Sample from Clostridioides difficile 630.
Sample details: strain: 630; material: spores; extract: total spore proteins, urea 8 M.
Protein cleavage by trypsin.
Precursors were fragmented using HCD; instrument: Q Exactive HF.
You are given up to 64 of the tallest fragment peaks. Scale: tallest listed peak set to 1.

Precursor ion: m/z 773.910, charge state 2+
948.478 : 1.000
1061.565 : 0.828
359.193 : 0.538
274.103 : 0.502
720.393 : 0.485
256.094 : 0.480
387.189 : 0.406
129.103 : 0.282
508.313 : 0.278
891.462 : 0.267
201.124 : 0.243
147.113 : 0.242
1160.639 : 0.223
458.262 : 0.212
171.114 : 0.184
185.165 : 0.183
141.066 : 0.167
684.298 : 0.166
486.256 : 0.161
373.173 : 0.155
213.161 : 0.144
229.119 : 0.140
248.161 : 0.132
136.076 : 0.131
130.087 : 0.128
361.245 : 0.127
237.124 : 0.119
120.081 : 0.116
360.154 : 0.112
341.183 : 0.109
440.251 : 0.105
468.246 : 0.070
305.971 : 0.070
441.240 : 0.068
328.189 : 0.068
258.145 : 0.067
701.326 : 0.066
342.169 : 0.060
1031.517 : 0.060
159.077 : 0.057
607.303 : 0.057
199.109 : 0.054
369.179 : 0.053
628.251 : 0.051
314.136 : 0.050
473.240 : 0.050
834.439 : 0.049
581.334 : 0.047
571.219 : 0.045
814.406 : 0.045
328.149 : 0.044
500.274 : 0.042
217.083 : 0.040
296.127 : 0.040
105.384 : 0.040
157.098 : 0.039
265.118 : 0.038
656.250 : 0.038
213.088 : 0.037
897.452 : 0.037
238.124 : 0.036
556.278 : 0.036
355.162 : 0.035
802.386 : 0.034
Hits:
#1 GTDIVLGGNPDFLTK (confident, 99%)
PTMs: none | Explained intensity: 81% | Bond coverage: 12 of 14 | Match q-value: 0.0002 | Organism: Clostridioides difficile | Precursor neutral mass: 1545.805 Da | Residues the ladder does not order: G1-T2, P10-D11
Ions assigned:
120.08 Imm-F
129.10 y1-18
130.09 y1-17
141.07 b2-18
147.11 y1
159.08 b2
171.11 int(LG)
185.17 int(IV-28)
201.12 int(DI-28)
213.09 int(PD)
213.16 int(IV)
217.08 int(TD)
229.12 int(DI)
248.16 y2
256.09 b3-18
274.10 b3
328.19 int(DIV)
359.19 a4
360.15 int(PDF)
361.25 y3
369.18 b4-18
387.19 b4
458.26 a5
468.25 b5-18
473.24 int(PDFL)
486.26 b5
508.31 y4
581.33 b6-18
720.39 y6
834.44 y7
891.46 y8
948.48 y9
1061.57 y10
1160.64 y11